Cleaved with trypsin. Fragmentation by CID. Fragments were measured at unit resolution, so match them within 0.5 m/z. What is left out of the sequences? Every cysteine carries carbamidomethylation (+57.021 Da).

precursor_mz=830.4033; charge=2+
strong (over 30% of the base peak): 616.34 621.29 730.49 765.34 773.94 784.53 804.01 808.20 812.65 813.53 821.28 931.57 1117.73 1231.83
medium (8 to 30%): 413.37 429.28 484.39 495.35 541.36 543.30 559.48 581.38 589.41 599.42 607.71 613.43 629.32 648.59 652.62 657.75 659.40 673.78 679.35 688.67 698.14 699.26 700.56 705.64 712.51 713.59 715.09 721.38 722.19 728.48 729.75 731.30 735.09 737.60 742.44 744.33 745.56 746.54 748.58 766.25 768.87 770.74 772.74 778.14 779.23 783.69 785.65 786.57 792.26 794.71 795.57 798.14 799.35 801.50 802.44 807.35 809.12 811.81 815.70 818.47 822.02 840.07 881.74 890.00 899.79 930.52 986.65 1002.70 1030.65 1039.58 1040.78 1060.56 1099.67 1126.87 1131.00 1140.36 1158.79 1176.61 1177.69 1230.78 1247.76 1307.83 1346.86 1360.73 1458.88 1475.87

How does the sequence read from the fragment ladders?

Taking the precursor at m/z 830.4033 with its charge of 2+, we get a neutral mass of 1658.792 Da.

Stepping through the y ions from the C-terminus, beginning from water plus a proton (19.018):
y(n) 413.37: +394.35 = an open gap
y(n) 484.39: +71.02 = A
y(n) 621.29: +136.90 = H
y(n) 784.53: +163.24 = Y
y(n) 931.57: +147.04 = F
y(n) 1060.56: +128.99 = E
y(n) 1117.73: +57.17 = G
y(n) 1231.83: +114.10 = N
y(n) 1346.86: +115.03 = D
From the end of the y ladder to the whole peptide (MH+): 312.94 = an open gap

Starting from a proton (1.007), the b series reads from the N-terminus:
b(n) 429.28: +428.27 = an open gap
b(n) 543.30: +114.02 = N
b(n) 1039.58: +496.28 = an open gap
b(n) 1176.61: +137.03 = H
b(n) 1247.76: +71.15 = A
b(n) 1360.73: +112.97 = L/I
b(n) 1475.87: +115.14 = D
From the end of the b ladder to the whole peptide (MH+, less water): 165.92 = an open gap

Partial sequence: [312.94 Da]DNGEFYHALD[165.92 Da]. Any L could be I.

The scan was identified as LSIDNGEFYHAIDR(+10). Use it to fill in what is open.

312.94 = LSI (calculated 313.200)
165.92 = R(+10) (calculated 166.109)
Its calculated mass is 1658.793 Da, and the precursor gives 1658.792.

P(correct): 0.99
Annotated peaks:
| m/z | ion |
|---|---|
| 413.37 | y3+ +IDR(+10) |
| 484.39 | y4+ +A |
| 621.29 | y5+ +H |
| 784.53 | y6+ +Y |
| 931.57 | y7+ +F |
| 1060.56 | y8+ +E |
| 1117.73 | y9+ +G |
| 1231.83 | y10+ +N |
| 616.34 | y10++ |
| 1346.86 | y11+ +D |
| 730.49 | y12++ +I |
| 773.94 | y13++ +S |
| 429.28 | b4+ |
| 543.30 | b5+ +N |
| 1039.58 | b9+ |
| 1176.61 | b10+ +H |
| 1247.76 | b11+ +A |
| 1360.73 | b12+ +I |
| 1475.87 | b13+ +D |
| 712.51 | b7-NH3+ |
| 821.28 | precursor-H2O++ |
| 785.65 | y6+ iso1 |
| 1177.69 | b10+ iso1 |